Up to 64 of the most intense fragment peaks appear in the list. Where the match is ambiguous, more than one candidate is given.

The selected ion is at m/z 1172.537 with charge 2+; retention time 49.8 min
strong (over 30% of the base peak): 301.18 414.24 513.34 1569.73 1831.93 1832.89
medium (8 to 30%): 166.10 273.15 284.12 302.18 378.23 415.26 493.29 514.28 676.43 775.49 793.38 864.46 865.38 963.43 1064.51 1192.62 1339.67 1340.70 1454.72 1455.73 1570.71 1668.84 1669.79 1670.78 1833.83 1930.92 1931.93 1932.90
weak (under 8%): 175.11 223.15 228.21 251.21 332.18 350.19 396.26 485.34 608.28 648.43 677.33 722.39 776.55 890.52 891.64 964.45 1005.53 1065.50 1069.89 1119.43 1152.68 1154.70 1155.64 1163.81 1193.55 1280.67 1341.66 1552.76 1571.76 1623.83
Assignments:
- 175.11: y1
- 228.21: y2-H2O
- 273.15: a2
- 284.12: b2-NH3
- 301.18: b2
- 396.26: b3-H2O
- 414.24: b3
- 415.26: b3 13C
- 485.34: a4
- 493.29: y4
- 513.34: b4
- 514.28: b4 13C
- 608.28: y5
- 648.43: a5
- 676.43: b5
- 677.33: b5 13C
- 722.39: y6
- 775.49: b6
- 776.55: b6 13C
- 793.38: y7
- 864.46: y8
- 865.38: y8 13C
- 890.52: b7
- 963.43: y9
- 964.45: y9 13C
- 1005.53: b8
- 1064.51: y10
- 1065.50: y10 13C
- 1152.68: b9
- 1163.81: p-H2O 2+
- 1192.62: y11
- 1193.55: y11 13C
- 1280.67: b10
- 1339.67: y12
- 1340.70: y12 13C
- 1454.72: y13
- 1455.73: y13 13C
- 1552.76: y14-NH3
- 1569.73: y14
- 1570.71: y14 13C
- 1668.84: y15
- 1669.79: y15 13C
- 1831.93: y16
- 1832.89: y16 13C
- 1930.92: y17
- 1931.93: y17 13C
Best hit: YHIVYVDDFQTVAANDSC(+57.02)AR - 99%
Modifications: carbamidomethylation on C18 | Molecular formula: C102H150N28O34S | Bond coverage: 16 of 19 | Protein match: Cytochrome C oxidase subunit IV (PMID:12467979) (trCOIV, Q4GYG7) | Residues: 227-246 | Residues the ladder does not order: Y1-H2, S17-A19

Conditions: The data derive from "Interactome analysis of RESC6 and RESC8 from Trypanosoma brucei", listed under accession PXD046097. Sample: Trypanosoma brucei. The study asks how the organizer protein RESC14 shapes protein interactions within the RNA editing substrate binding complex in Trypanosoma brucei mitochondria. RESC6 and RESC8 were TurboID-tagged in a RESC14 RNAi background, biotinylated mitochondrial proteins were pulled down with streptavidin, and the parental 29-13 cells served as the negative control. Sample conditions: strain: procyclic form 29-13; material: mitochondrial extract; extract: streptavidin pulldown of biotinylated proteins; genotype: RESC6-TurboID, RESC14 RNAi. Digestion of the proteins employed trypsin. Fragmentation: HCD; instrument: Orbitrap Fusion Lumos. Fragment m/z values are accurate only to about 0.5.